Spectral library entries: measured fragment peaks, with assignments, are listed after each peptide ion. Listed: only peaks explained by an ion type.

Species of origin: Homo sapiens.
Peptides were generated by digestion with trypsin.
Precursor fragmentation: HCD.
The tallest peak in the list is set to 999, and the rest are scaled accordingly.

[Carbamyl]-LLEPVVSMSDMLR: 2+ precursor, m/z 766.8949
  [102.056,42] (imm. E)
  [104.053,23] (imm. M)
  [129.103,221] (a1)
  [157.097,490] (b1)
  [169.134,198] (int(PV-CO))
  [175.119,114] (y1)
  [187.108,18] (int(VS))
  [197.129,232] (int(PV))
  [215.140,44] (int(LE-CO))
  [242.187,41] (a2)
  [243.134,189] (int(LE))
  [270.182,446] (b2)
  [288.203,25] (y2)
  [296.197,80] (int(PVV))
  [326.172,21] (int(EPV))
  [340.187,17] (int(LEP))
  [371.229,12] (a3)
  [383.229,24] (int(PVVS))
  [399.224,83] (b3)
  [419.244,91] (y3)
  [534.271,30] (y4)
  [567.786,174] (y10++)
  [621.303,94] (y5)
  [752.343,100] (y6)
  [839.376,351] (y7)
  [938.444,308] (y8)
  [1037.512,75] (y9)
  [1116.549,11] (y10-H2O)
  [1117.541,21] (y10-NH3)
  [1134.566,999] (y10)
  [1263.608,66] (y11)
  [1376.688,23] (y12)
P(correct): 99%

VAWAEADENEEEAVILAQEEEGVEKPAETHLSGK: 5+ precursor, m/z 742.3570
  [101.071,128] (imm. Q)
  [102.055,470] (imm. E)
  [129.103,284] (y1-H2O)
  [143.118,225] (a2)
  [147.113,95] (y1)
  [157.134,118] (int(LA-CO))
  [159.092,454] (imm. W)
  [171.113,237] (b2)
  [173.092,69] (int(AE-CO))
  [183.077,116] (int(AE-H2O))
  [185.129,113] (int(LA))
  [185.165,236] (int(VI-CO))
  [199.181,390] (int(IL-CO))
  [200.103,218] (int(AQ))
  [201.087,187] (int(AE))
  [201.124,92] (int(LS))
  [213.160,188] (int(VI))
  [216.098,171] (int(EN-CO))
  [226.082,100] (int(EN-H2O))
  [227.176,275] (int(IL))
  [241.082,170] (int(EE-H2O))
  [244.093,316] (int(EN))
  [258.109,75] (int(QE))
  [258.124,96] (int(AW))
  [259.093,219] (int(EE))
  [284.197,122] (int(AVI))
  [291.166,168] (y3)
  [300.156,134] (int(EAV))
  [357.193,221] (b3)
  [404.251,94] (y4)
  [428.230,179] (b4)
  [458.205,70] (int(AWAE))
  [470.250,131] (y9++)
  [557.273,183] (b5)
  [598.819,81] (y11++)
  [623.308,106] (y17+++)
  [628.310,150] (b6)
  [642.359,70] (y6)
  [646.985,177] (y18+++)
  [676.862,271] (y13++)
  [684.680,125] (y19+++)
  [685.014,177] (y19+++ iso1)
  [722.378,88] (y20+++)
  [805.905,253] (y15++)
  [861.419,128] (y16-H2O++)
  [870.427,610] (y16++)
  [872.373,117] (b8)
  [925.450,83] (y17-H2O++)
  [925.945,314] (y17-NH3++)
  [934.455,344] (y17++)
  [939.490,407] (y9)
  [961.469,86] (y18-NH3++)
  [969.974,999] (y18++)
  [986.420,83] (b9)
  [1026.516,523] (y19++)
  [1083.060,236] (y20++)
  [1115.465,142] (b10)
  [1196.627,72] (y11)
  [1244.511,83] (b11)
  [1444.584,85] (b13)
  [1445.591,90] (b13 iso1)
P(correct): 99%